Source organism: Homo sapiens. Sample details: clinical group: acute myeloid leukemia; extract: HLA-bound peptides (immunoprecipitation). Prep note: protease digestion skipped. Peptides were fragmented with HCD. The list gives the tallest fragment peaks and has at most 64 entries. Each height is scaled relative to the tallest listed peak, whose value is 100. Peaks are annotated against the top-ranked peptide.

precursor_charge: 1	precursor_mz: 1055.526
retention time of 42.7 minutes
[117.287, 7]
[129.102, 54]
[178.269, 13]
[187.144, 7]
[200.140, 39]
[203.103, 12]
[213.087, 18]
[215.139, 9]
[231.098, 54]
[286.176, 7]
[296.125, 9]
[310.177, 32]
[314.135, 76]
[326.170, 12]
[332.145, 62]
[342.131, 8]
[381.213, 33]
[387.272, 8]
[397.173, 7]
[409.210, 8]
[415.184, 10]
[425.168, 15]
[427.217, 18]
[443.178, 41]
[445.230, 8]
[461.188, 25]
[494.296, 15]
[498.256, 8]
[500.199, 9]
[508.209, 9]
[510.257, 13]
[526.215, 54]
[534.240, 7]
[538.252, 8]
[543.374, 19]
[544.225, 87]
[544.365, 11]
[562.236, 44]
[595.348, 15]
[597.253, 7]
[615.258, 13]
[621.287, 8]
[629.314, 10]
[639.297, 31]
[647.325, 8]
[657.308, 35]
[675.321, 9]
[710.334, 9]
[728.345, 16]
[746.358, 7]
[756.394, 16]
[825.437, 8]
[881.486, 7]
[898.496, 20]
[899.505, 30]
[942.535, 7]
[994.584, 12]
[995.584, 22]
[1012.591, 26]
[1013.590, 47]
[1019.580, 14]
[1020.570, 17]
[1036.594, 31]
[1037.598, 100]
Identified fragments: y2 +KY at 310.177, y3 +A at 381.213, y4 +I at 494.296, y5 +T at 595.348, y7 +TE at 825.437, b2 +TE at 231.098, b3 +T at 332.145, b4 +E at 461.188, b5 +T at 562.236, b6 +I at 675.321, b7 +A at 746.358, b4-H2O at 443.178, b5-H2O at 544.225, b6-H2O at 657.308, b7-H2O at 728.345, a2 at 203.103, a5 at 534.240, a6 at 647.325, int. TIA at 286.176, int. TETI at 445.230
Ranking: {"TETETIAKY": "99%"}
Modified residues: none; Formula: C46H74N10O18; Theoretical neutral mass: 1054.5183 Da; Matched intensity: 37%; Bond coverage: 6 of 8; Precursor neutral mass: 1054.519 Da